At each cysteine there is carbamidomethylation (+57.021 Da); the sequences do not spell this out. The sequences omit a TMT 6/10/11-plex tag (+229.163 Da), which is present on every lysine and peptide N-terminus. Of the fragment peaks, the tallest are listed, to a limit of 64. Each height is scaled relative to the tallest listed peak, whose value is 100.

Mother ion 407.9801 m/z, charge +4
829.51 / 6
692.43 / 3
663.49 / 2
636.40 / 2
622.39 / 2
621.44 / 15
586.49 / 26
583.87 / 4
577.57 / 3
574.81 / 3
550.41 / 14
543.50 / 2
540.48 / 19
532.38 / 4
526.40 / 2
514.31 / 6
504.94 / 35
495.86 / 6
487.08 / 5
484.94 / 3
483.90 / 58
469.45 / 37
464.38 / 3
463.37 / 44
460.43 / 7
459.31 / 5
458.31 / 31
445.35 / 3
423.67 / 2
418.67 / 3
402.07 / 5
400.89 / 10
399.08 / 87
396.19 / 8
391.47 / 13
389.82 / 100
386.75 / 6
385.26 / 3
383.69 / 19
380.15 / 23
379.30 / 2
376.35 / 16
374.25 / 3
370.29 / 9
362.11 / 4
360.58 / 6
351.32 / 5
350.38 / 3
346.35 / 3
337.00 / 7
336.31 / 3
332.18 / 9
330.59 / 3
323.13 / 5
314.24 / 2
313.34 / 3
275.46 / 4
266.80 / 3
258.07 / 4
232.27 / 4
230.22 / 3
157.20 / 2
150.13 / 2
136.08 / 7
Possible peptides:
1. PMYAHHISSK	high, 99%
Calculated monoisotopic mass: 1627.8910 Da | Mass error: +0.2 ppm | Matched intensity: 63% | Neutral mass: 1627.891 Da
What each peak is: 376.35: y(1), 463.37: y(2), 550.41: y(3), 663.49: y(4), 332.18: y(4)^2, 400.89: y(5)^2, 469.45: y(6)^2, 504.94: y(7)^2, 586.49: y(8)^2, 391.47: y(8)^3, 458.31: b(2), 621.44: b(3), 692.43: b(4), 829.51: b(5), 483.90: b(6)^2, 540.48: b(7)^2, 583.87: b(8)^2, 389.82: b(8)^3, 445.35: y(2)-18, 532.38: y(3)-18, 136.08: immonium Y, 459.31: b(2) M+1, 464.38: y(2) M+1, 622.39: b(3) M+1

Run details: This one is from Homo sapiens. Conditions of this sample: run type: fraction series; strain: Jurkat; material: cells; health: T-cell acute lymphoblastic leukemia cell line; time: 4 hours; tmt channels: vehicle (DMSO) x3, ALV1 1 µM, ALV2 1 µM; fraction: 13. The enzyme used for digestion was trypsin. Spectra were recorded on Orbitrap Fusion Lumos using CID fragmentation. Expect fragment mass errors of up to 0.5 m/z.